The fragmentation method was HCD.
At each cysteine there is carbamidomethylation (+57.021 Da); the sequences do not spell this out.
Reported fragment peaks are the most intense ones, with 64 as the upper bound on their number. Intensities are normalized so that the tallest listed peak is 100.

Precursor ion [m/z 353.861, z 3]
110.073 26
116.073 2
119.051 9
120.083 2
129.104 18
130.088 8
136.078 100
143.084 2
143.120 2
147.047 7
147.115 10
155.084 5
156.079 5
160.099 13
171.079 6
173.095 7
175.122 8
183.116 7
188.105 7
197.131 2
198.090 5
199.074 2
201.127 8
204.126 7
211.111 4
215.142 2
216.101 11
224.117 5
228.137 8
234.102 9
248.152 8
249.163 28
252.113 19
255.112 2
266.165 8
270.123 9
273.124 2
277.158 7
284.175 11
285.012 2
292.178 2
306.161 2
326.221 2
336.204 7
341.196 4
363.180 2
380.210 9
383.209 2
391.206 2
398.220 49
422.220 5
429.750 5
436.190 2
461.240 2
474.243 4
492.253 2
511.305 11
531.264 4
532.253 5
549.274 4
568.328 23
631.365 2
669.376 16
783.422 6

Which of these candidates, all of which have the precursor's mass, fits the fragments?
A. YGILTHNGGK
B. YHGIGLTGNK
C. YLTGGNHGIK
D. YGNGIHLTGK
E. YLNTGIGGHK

Answer: E

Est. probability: 99%
Matched peaks: {"imm(H)": 110.07, "y1-H2O": 129.10, "y1-NH3": 130.09, "imm(Y)": 136.08, "y1": 147.12, "int NT-CO": 188.11, "int NT-H2O": 198.09, "int NT": 216.10, "int LN": 228.14, "a2": 249.16, "int GGH": 252.11, "int NTG-H2O": 255.11, "y2-H2O": 266.17, "int NTG": 273.12, "b2": 277.16, "y2": 284.18, "y3": 341.20, "y4-H2O": 380.21, "y8-H2O(2+)": 383.21, "b3": 391.21, "y4": 398.22, "b4-H2O": 474.24, "b4": 492.25, "y5": 511.31, "b5-H2O": 531.26, "b5": 549.27, "y6": 568.33, "y7": 669.38, "y8": 783.42}